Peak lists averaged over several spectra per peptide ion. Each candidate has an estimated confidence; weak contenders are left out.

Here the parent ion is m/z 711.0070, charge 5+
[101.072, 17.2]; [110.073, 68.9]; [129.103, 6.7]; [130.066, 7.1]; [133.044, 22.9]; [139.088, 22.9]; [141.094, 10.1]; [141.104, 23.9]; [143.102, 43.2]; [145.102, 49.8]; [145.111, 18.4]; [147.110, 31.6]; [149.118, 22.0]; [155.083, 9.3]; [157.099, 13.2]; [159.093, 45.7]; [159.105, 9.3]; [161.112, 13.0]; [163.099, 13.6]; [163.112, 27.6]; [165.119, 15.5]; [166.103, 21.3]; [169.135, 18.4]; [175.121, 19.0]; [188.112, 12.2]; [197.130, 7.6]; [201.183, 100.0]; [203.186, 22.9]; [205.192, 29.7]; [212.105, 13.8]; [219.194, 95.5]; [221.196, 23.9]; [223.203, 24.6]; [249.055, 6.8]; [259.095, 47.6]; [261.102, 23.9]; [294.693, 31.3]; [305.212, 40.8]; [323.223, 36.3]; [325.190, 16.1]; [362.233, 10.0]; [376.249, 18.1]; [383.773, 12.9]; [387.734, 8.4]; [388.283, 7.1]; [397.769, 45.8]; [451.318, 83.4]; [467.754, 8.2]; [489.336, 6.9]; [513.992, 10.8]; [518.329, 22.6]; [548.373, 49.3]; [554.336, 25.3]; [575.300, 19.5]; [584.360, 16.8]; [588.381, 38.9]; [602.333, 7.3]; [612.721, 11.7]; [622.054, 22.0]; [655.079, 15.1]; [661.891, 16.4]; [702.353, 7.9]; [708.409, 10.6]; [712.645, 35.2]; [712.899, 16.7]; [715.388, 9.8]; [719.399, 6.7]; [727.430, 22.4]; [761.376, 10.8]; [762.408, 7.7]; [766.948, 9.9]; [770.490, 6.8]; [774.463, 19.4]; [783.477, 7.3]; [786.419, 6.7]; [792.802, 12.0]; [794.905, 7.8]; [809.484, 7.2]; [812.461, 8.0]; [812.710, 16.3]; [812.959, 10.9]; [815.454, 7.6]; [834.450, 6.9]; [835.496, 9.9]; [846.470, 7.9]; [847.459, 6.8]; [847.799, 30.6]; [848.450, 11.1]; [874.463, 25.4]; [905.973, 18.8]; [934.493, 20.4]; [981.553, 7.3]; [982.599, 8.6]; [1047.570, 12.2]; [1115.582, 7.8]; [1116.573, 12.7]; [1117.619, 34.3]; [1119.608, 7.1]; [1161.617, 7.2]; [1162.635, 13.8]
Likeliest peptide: (itraq8)-GK(itraq8)PTDK(itraq8)PNLVC(cam)GPVQIC(cam)WHK(itraq8) - very high
PTMs: an iTRAQ 8-plex tag on the N-terminus, an iTRAQ 8-plex tag on K2, an iTRAQ 8-plex tag on K6, carbamidomethylation on C11, carbamidomethylation on C17 and an iTRAQ 8-plex tag on K20 | Formula: C131[13C]28H260N42[15N]4O40S2 | Theoretical neutral mass: 3549.9987 Da | Bonds covered: 15 of 19
Peak annotations: 101.072 (Q immonium), 110.073 (H immonium), 133.044 (C(cam) immonium), 159.093 (W immonium), 294.693 (y(2)(2+)), 305.212 (cleaved tag), 325.190 (internal-PNL), 362.233 (b(1)), 387.734 (y(3)(2+)), 397.769 (b(2)(2+)), 451.318 (y(1)), 467.754 (y(4)(2+)), 513.992 (b(6)(3+)), 554.336 (b(5)(2+)), 584.360 (b(8)(3+)), 588.381 (y(2)), 622.054 (b(9)(3+)), 655.079 (b(10)(3+)), 708.409 (b(11)(3+)), 727.430 (b(12)(3+)), 770.490 (b(6)(2+)), 774.463 (y(3)), 792.802 (b(14)(3+)), 794.905 (y(10)(2+)), 815.454 (y(15)(3+)), 835.496 (b(15)(3+)), 934.493 (y(4)), 1047.570 (y(5))

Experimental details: The sample originates from Escherichia coli. MS2 fragmentation method: HCD.